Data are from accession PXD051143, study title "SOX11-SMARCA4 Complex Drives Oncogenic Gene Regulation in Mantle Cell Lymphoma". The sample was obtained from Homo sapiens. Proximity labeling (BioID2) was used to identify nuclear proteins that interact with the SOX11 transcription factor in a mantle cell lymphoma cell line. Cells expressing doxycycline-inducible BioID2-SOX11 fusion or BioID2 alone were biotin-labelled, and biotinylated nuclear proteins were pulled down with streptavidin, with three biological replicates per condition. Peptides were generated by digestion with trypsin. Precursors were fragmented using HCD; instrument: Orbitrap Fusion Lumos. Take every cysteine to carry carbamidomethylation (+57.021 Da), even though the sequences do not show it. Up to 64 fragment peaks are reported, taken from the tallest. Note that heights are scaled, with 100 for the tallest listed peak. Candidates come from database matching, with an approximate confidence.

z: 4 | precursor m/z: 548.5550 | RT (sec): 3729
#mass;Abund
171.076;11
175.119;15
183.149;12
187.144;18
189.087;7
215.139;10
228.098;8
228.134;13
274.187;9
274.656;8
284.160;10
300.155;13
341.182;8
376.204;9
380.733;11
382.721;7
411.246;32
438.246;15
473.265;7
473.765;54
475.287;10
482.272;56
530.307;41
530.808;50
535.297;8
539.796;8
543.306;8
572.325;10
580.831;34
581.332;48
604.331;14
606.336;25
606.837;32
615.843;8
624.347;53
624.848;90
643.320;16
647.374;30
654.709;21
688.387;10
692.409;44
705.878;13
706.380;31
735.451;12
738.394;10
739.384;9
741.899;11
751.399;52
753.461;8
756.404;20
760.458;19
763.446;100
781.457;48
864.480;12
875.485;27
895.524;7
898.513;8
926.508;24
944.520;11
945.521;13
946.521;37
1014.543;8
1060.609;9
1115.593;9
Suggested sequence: ETLRPLAYSTLADLVHHVR
Assignment confidence: almost certain, 99%
Next best: nothing close
Mods: none
Elemental formula: C98H159N29O28
Error: -0.0 ppm
Share of listed intensity explained: 63%
Bond coverage: 12 of 18
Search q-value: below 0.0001
Source protein: Transformation/transcription domain-associated protein (TRRAP, Q9Y4A5)
Position in protein: 369-387
Species: Homo sapiens
Order taken from the database: E1-A7
Matched peaks: 171.076 -> internal-ST-H2O; 175.119 -> y1; 187.144 -> internal-TL-CO; 189.087 -> internal-ST; 215.139 -> internal-TL; 274.187 -> y2; 274.656 -> y4++; 300.155 -> internal-LAD; 380.733 -> y6++; 382.721 -> b7-NH3++; 411.246 -> y3; 438.246 -> y7++; 473.265 -> internal-VHHV; 473.765 -> y8++; 482.272 -> b4-H2O; 530.307 -> y9++; 530.808 -> y9++ 13C; 580.831 -> y10++; 581.332 -> y10++ 13C; 624.347 -> y11++; 647.374 -> y5; 692.409 -> b6-H2O; 705.878 -> y12++; 753.461 -> a7; 760.458 -> y6; 763.446 -> b7-H2O; 781.457 -> b7; 875.485 -> y7; 926.508 -> b8-H2O; 944.520 -> b8; 945.521 -> b8 13C; 946.521 -> y8